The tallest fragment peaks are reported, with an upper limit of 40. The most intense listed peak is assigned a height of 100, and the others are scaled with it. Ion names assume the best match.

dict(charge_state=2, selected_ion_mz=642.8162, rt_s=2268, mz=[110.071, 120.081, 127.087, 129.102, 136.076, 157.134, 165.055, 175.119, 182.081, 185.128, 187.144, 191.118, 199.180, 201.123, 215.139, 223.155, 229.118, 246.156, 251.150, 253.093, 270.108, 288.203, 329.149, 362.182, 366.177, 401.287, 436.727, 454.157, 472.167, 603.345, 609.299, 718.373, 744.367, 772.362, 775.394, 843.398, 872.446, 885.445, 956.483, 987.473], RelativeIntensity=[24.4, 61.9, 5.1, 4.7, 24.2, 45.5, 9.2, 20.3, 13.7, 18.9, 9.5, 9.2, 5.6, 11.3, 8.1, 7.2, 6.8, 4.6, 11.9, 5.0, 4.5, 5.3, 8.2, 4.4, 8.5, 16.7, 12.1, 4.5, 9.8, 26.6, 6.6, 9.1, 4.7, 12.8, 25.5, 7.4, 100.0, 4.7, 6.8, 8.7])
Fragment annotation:
  182.081 y1 +Y
  329.149 y2 +F
  609.299 b5
  772.362 b6 +Y
  885.445 b7 +I
  956.483 b8 +A
  744.367 a6
  366.177 internal-DHL
  110.071 imm(H)
  120.081 imm(F)
  136.076 imm(Y)
Leading candidate: KDHLDYIAFY
Confidence: 0.90
Modified residues: none
Monoisotopic mass: 1283.6186 Da
Mass error: -0.6 ppm
Matched intensity: 30%
Protein: Laminin subunit alpha (O3P69_010835, A0AAW0TGI6)
Position in protein: 3383-3392
Species: Scylla paramamosain
Peptide ends: one end was not made by the enzyme

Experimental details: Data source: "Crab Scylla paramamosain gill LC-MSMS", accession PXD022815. The biological material was derived from Scylla paramamosain. The protease used was trypsin. MS2 spectra: HCD, acquired on Orbitrap Fusion Lumos.